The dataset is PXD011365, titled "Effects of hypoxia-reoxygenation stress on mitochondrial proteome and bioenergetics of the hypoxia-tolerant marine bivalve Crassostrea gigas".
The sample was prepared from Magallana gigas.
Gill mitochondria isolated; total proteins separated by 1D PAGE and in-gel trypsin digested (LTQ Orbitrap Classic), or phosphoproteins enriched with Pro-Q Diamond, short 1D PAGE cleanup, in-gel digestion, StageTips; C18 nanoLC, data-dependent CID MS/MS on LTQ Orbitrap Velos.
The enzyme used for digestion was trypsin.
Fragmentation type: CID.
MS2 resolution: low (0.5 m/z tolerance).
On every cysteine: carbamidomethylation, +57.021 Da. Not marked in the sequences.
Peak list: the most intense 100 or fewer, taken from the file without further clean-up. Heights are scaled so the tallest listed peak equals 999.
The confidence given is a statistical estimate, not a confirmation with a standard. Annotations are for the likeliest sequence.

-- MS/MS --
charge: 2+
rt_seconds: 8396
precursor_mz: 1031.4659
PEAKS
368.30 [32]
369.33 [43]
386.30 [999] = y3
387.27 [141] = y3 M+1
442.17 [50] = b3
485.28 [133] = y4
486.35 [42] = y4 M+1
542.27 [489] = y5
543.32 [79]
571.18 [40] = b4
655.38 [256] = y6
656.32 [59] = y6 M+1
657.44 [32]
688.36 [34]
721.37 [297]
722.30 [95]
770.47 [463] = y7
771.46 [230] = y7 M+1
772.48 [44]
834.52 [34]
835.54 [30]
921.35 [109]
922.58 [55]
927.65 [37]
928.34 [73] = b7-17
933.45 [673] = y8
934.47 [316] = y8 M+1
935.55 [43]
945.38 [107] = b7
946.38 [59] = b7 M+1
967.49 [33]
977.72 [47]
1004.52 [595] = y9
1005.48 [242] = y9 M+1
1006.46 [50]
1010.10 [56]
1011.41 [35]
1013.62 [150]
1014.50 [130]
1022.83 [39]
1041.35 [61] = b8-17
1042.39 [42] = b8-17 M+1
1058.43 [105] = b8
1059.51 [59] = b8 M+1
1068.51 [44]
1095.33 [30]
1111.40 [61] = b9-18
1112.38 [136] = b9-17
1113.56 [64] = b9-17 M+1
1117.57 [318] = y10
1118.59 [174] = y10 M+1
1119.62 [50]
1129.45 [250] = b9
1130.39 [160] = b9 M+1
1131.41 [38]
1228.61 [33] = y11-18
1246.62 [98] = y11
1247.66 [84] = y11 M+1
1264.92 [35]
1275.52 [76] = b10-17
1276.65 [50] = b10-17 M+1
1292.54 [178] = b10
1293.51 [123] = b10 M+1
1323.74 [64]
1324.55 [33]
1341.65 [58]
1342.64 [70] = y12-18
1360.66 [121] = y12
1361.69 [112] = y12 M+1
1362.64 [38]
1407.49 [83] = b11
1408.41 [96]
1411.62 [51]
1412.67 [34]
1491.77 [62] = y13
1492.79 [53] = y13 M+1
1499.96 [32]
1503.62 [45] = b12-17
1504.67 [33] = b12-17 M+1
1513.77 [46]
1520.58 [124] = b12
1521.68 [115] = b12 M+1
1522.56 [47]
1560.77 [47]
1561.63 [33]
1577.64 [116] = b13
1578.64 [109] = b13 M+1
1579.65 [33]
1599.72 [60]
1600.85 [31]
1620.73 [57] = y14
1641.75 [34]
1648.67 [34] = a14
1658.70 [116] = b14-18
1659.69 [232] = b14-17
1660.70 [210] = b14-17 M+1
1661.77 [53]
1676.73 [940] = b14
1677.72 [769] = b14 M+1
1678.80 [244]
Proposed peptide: YYDEMNELAYDLGVPNR
Conf.: 0.99
Elemental formula: C91H132N22O31S
Theoretical neutral mass: 2060.9150 Da
Error: +1.1 ppm
Matched intensity: 79%
Backbone bonds with an ion: 12 of 16